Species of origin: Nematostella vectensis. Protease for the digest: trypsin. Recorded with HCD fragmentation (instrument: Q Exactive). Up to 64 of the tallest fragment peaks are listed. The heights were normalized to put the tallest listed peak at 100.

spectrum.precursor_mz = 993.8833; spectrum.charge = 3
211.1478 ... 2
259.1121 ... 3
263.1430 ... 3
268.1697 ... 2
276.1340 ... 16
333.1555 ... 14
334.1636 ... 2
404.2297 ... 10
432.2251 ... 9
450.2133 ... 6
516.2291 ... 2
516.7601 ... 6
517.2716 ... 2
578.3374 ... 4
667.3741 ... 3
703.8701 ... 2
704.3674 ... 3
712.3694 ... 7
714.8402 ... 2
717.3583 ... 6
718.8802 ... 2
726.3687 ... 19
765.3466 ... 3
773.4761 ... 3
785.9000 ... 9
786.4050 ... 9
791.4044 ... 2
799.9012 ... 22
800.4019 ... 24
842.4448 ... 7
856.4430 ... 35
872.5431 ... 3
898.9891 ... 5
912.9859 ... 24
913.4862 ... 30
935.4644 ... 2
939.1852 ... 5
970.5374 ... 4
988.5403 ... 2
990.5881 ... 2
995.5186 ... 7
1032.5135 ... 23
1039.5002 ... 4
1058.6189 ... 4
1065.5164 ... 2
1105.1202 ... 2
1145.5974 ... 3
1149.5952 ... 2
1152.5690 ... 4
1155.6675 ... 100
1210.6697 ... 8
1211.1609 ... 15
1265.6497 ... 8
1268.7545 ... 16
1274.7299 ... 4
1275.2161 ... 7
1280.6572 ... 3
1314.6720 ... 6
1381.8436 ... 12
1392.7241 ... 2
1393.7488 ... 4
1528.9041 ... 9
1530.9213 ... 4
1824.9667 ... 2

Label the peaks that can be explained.
773.48 y6; 872.54 y7; 1058.62 y8; 1155.67 y9; 578.34 y9++; 1268.75 y10; 1381.84 y11; 1528.90 y12; 1210.67 y21++; 276.13 b2; 333.16 b3; 432.23 b4; 970.54 b9; 1314.67 b13; 726.37 b14++; 799.90 b15++; 856.44 b16++; 1824.97 b17; 912.99 b17++; 259.11 b2-NH3; 717.36 b14-H2O++; 404.23 a4; 800.40 b15++ iso1; 913.49 b17++ iso1; 1211.16 y21++ iso1

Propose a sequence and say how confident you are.
1. FQGVKPDVVGEGTHFLIPWVQRPIIF | firm, 99%

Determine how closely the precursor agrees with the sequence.
Error in ppm: +3.7 (calculated m/z 993.8796).

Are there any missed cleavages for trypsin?
No missed sites.